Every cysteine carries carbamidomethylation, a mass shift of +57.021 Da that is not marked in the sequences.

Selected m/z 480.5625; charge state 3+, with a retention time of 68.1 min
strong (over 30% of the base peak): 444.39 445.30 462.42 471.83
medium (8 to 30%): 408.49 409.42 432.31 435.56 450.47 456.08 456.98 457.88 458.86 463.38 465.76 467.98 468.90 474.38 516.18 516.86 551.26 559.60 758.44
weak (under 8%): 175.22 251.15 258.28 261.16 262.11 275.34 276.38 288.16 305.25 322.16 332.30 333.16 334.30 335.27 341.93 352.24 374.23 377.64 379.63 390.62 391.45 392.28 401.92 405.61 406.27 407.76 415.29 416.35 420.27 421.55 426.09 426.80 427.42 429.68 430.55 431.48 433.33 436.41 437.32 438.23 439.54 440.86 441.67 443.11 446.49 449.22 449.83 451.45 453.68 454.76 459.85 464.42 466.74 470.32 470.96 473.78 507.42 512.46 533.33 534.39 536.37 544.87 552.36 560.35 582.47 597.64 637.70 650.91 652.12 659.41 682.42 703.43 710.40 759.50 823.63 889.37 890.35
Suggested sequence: HGYATEVMAASFR (near certain, 99%)
Theoretical neutral mass: 1438.6663 Da; Backbone bonds with an ion: 7 of 12; Protein match: Transaldolase NQM1 (NQM1, P53228); Protein's organism: Saccharomyces cerevisiae; Measured neutral mass: 1438.666 Da; Order not fixed by the main ion series: H1-T5
Interpreted peaks: 175.22 -> y1, 322.16 -> y2, 341.93 -> y6++, 445.30 -> b8++, 456.08 -> y8++, 471.83 -> b9-H2O++, 516.18 -> b10++, 551.26 -> y5, 659.41 -> b6, 682.42 -> y6, 758.44 -> b7, 759.50 -> b7 13C, 889.37 -> b8, 890.35 -> b8 13C

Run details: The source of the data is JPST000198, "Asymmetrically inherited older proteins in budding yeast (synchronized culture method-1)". Species of origin: Saccharomyces cerevisiae. The sample: material: daughter cells; treatment: alpha-factor synchronization; time: one cell cycle after G1 release; fraction: fraction 13. The protease here was trypsin. Instrument = LTQ Orbitrap. Fragment m/z values are accurate only to about 0.5.